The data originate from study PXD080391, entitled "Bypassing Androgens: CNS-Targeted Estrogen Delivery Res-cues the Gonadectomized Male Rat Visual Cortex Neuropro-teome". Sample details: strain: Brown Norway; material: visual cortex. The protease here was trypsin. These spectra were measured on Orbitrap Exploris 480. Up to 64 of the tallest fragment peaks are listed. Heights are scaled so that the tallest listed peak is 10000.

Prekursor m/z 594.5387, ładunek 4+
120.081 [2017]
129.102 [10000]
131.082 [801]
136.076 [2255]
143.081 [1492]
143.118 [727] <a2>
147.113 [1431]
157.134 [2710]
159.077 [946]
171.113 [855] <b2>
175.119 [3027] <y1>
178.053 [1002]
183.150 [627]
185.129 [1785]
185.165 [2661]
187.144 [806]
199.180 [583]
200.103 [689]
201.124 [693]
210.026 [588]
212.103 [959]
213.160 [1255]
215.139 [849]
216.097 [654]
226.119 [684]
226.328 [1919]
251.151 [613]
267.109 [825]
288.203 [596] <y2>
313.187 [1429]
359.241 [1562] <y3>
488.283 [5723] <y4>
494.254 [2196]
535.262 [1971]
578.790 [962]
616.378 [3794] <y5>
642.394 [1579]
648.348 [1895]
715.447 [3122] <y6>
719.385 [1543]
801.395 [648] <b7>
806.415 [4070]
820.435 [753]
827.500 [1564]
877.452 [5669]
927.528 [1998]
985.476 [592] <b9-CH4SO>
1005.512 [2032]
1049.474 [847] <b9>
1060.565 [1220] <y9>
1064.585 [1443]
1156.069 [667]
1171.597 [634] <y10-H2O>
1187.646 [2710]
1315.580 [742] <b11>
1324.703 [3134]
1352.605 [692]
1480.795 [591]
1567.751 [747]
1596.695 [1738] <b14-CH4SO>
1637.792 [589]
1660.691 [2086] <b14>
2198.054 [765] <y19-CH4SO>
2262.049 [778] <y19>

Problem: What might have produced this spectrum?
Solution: LGLMRDDTM[+15.9949]HETEDVKEAIR
ID confidence: probable, 95%
Probably mixed in: AASAGVPYHGEVPVSLAR (3+, m/z 594.32): 143.081 b2, 642.394 y6, 927.528 y9, 1064.585 y10, 1324.703 y12, 1480.795 y14